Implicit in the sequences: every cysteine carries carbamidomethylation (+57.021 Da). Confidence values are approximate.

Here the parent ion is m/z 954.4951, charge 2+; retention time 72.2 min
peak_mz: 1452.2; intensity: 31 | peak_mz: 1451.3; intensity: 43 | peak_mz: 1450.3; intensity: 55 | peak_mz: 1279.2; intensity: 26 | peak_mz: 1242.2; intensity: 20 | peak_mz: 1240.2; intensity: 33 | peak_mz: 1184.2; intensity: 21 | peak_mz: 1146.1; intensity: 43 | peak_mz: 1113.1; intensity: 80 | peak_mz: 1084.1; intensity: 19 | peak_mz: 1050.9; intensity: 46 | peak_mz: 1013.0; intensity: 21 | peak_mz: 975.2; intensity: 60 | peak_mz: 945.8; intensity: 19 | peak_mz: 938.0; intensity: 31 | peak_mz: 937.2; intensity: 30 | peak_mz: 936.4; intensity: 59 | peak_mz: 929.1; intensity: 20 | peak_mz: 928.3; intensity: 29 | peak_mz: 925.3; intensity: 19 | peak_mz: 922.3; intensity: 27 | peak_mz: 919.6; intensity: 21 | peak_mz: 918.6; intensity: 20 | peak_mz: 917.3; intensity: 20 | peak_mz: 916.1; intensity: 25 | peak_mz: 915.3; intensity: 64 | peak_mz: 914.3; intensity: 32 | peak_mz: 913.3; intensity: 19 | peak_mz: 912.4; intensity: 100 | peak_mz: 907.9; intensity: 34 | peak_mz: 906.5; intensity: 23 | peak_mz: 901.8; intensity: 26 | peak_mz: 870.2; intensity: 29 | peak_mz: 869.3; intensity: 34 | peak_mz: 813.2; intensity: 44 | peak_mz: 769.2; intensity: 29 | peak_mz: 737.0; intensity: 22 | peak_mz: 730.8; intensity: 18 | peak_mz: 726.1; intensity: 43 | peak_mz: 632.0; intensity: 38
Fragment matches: 726.1 is y13(2+) | 769.2 is y14(2+) | 813.2 is y15(2+) | 869.3 is y16(2+) | 945.8 is parent-H2O(2+)
Best candidate: AVLSSPIGGEFLTDCLTK
Estimated confidence: fairly high
Modified residues: only the fixed ones
Calculated monoisotopic mass: 1906.9710 Da
Precursor error: +2.4 ppm
Backbone bonds with an ion: 4 of 17
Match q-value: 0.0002
Residues whose order the peaks leave open: A1-V2, P6-K18

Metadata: The digest was prepared with trypsin. Peptides were fragmented with CID. Expect fragment mass errors of up to 0.5 m/z.